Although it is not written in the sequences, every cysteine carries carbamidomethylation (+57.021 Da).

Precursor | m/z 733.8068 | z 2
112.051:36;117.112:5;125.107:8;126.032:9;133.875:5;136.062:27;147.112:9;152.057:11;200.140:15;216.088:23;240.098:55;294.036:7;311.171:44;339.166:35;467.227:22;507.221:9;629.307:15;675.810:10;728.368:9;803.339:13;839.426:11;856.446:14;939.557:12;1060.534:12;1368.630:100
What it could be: not identified

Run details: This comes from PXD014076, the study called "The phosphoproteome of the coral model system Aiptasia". Species of origin: Exaiptasia diaphana. Conditions of this sample: material: whole anemones; extract: TiO2 phosphopeptide enrichment after high pH fractionation. Digestion of the proteins employed trypsin. Processing: isotope clusters collapsed and converted to charge 1; other peaks left as measured.